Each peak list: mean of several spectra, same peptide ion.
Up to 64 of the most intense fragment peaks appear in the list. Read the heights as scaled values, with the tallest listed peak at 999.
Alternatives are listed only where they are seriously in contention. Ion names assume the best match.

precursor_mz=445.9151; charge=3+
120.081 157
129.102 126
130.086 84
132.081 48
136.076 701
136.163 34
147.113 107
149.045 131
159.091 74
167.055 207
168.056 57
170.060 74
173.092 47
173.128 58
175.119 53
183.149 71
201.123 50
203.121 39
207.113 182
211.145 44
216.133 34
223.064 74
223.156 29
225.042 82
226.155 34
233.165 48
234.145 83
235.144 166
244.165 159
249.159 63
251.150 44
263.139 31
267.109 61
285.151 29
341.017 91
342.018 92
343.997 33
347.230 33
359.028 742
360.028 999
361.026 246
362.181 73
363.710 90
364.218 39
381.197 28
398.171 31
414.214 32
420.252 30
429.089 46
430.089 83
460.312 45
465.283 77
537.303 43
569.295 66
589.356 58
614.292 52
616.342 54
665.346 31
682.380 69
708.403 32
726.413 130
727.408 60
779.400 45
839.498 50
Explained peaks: 147.11 -> y1 +K, 234.15 -> y2 +S, 347.23 -> y3 +L, 460.31 -> y4 +I, 589.36 -> y5 +E, 726.41 -> y6 +H, 363.71 -> y6 2+, 839.50 -> y7 +I, 420.25 -> y7 2+, 537.30 -> y9 2+ +AY, 263.14 -> b2 +VY, 129.10 -> y1-H2O, 130.09 -> y1-NH3, 216.13 -> y2-H2O, 708.40 -> y6-H2O, 235.14 -> a2, 398.17 -> int. YAY, 414.21 -> int. YIH, 136.08 -> imm Y, 364.22 -> y6 2+ isotope, 727.41 -> y6 isotope
Candidates, best first:
  VYAYIHEILSK - 99%
Molecular formula: C64H98N14O17
Bonds covered: 8 of 10
Residues the ladder does not order: V1-Y2, A3-Y4

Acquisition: The sample was sourced from Escherichia coli. MS2 fragmentation method: HCD.